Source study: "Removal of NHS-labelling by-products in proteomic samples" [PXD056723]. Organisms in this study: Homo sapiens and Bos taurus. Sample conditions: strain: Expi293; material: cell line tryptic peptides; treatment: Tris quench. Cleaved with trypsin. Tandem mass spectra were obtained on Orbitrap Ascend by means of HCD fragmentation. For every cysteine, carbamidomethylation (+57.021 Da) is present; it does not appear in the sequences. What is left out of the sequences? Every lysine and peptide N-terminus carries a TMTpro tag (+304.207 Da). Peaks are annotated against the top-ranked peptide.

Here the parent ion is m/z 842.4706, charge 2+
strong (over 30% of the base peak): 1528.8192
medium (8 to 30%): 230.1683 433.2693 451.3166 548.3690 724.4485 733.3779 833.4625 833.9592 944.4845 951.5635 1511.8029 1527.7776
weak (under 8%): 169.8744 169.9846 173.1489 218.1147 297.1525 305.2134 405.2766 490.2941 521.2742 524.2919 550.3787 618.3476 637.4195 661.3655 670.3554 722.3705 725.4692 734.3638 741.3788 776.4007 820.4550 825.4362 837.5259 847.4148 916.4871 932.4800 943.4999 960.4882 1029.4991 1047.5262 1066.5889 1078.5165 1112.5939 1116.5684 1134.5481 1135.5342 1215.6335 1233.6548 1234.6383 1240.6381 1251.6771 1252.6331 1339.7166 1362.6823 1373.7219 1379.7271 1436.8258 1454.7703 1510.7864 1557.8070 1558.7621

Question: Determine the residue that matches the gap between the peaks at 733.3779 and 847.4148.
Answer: Difference 114.0369, in line with asparagine (N) (residue mass 114.0429).

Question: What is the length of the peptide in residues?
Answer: It contains 10 residues.

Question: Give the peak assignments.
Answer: 451.3166 [y1]; 550.3787 [y2]; 637.4195 [y3]; 724.4485 [y4]; 837.5259 [y5]; 951.5635 [y6]; 1066.5889 [y7]; 1251.6771 [y9]; 433.2693 [b1]; 490.2941 [b2]; 618.3476 [b3]; 733.3779 [b4]; 847.4148 [b5]; 960.4882 [b6]; 1047.5262 [b7]; 1134.5481 [b8]; 1233.6548 [b9]; 1234.6383 [y9-NH3]; 1029.4991 [b7-H2O]; 1116.5684 [b8-H2O]; 1215.6335 [b9-H2O]; 405.2766 [a1]; 833.4625 [precursor-H2O++]; 833.9592 [precursor-NH3++]; 305.2134 [tag ion]

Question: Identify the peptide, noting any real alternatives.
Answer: QGQDNLSSVK, probability 0.99

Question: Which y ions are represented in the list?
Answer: y1, y2, y3, y4, y5, y6, y7 and y9.

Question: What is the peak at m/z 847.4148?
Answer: The ion at m/z 847.4148 is b5, corresponding to the first 5 residues (QGQDN), charge 1+.